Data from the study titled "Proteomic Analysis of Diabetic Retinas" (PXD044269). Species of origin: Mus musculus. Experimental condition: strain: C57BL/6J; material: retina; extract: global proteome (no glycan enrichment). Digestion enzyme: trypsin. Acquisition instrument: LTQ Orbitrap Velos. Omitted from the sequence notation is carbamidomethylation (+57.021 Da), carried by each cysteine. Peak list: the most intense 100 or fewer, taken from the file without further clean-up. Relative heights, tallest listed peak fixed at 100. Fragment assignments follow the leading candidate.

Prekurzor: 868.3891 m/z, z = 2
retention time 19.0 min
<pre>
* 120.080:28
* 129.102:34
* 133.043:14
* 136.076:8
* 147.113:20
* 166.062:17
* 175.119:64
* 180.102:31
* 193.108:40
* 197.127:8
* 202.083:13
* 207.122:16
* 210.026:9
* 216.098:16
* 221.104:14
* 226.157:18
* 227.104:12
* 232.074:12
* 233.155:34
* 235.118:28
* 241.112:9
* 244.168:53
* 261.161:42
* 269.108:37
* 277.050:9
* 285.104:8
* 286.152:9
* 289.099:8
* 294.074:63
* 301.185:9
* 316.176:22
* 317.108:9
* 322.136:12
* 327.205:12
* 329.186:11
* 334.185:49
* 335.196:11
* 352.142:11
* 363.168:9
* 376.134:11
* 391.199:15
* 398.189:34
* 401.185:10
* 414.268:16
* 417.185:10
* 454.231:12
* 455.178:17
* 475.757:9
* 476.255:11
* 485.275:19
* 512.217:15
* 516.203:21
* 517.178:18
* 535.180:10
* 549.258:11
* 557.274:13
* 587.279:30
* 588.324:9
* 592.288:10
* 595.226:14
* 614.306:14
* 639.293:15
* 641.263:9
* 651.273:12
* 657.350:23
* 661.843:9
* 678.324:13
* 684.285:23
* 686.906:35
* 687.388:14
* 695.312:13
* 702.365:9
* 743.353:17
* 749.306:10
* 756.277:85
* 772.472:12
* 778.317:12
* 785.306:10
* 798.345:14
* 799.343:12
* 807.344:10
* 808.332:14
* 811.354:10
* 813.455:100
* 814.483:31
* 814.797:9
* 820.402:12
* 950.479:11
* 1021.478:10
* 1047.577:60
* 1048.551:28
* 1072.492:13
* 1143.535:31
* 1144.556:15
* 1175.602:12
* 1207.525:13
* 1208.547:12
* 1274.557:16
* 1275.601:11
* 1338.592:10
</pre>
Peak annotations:
* 147.113 = y1+ +K
* 244.168 = y2+ +P
* 391.199 = y3+ +M[+15.9949]
* 678.324 = y6+ +EGT
* 807.344 = y7+ +E
* 1021.478 = y9+ +TI
* 1338.592 = y12+ +MAD
* 398.189 = b3+ +LM[+15.9949]H
* 129.102 = y1-H2O+
* 226.157 = y2-H2O+
* 327.205 = y3-CH4SO+
* 485.275 = y5-CH4SO+
* 743.353 = y7-CH4SO+
* 197.127 = b2-CH4SO+
* 334.185 = b3-CH4SO+
Interpretation: LM[+15.9949]HMADTIEEGTM[+15.9949]PK (prob. 0.90)
Mods: oxidation on M2 and oxidation on M13; Precursor error: +0.6 ppm; Explained intensity: 17%; Bond coverage: 7 of 14; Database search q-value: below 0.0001; Protein: Guanine nucleotide-binding protein G(t) subunit alpha-1 (Gnat1, P20612); Organism: Mus musculus; Residues whose order the peaks leave open: L1-H3, M4-D6, T7-I8, E10-T12